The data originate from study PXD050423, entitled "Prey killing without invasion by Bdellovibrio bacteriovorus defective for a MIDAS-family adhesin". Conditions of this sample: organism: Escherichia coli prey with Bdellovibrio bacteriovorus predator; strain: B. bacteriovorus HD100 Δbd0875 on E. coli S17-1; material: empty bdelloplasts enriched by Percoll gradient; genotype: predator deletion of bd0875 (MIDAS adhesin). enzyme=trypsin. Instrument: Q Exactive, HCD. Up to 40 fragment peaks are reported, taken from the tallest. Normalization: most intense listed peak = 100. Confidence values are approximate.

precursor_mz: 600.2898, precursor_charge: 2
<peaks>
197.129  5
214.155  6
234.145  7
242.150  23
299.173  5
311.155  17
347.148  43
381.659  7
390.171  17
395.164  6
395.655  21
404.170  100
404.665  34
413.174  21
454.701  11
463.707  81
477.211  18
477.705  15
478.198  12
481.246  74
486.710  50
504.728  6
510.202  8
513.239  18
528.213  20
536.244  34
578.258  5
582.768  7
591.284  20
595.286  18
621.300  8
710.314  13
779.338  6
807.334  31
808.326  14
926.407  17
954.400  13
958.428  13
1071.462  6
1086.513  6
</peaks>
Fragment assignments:
y8	958.428
b3	242.150
b8	807.334
b9	954.400
a3	214.155
a8	779.338
a9	926.407
prec-H2O²⁺	591.284
Sequences that fit:
- AGIALNDNFVK with a calcium ion in place of two protons (+37.947 Da); the site is not settled (0.25)
- other (0.75)
Precursor neutral mass: 1198.565 Da